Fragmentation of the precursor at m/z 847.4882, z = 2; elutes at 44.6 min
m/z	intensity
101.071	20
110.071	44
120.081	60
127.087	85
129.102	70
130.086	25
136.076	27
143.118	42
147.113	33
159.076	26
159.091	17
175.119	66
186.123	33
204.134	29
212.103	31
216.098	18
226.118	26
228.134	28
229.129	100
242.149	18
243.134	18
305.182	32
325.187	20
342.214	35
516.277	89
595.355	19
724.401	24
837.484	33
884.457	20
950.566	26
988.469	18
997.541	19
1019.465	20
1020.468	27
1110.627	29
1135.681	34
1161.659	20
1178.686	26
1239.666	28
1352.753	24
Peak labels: 129.102 (y1-H2O) | 130.086 (y1-NH3) | 147.113 (y1) | 159.076 (internal TG) | 186.123 (y2-H2O) | 204.134 (y2) | 212.103 (b2-NH3) | 216.098 (internal NT) | 229.129 (b2) | 243.134 (internal LE) | 305.182 (y3) | 325.187 (b3-NH3) | 342.214 (b3) | 516.277 (y5) | 884.457 (y8) | 997.541 (y9) | 1110.627 (y10) | 1161.659 (b10-NH3) | 1178.686 (b10) | 1239.666 (y11) | 1352.753 (y12)
Assignment: (carb)-GKILELLRPDPNTGK
P(correct): 0.99
Could also be: none
Molecular formula: C74H128N22O23
Calculated monoisotopic mass: 1692.9523 Da
Intensity explained: 53%
From protein: Splicing factor 3B subunit 3 (SF3B3, Q15393)
Residues: 35-49
Protein's organism: Homo sapiens
Measured neutral mass: 1692.962 Da
Residues the ladder does not order: G1-K2, R8-D10, P11-N12

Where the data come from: Species of origin: Homo sapiens. Sample details: clinical group: histologically normal; time: adult; material: CD4+ T cells; extract: SDS-PAGE gel protein fractionation; method: gel fractionation, LTQ Orbitrap Velos; fraction: 36. Digestion enzyme: trypsin. Fragmented using HCD.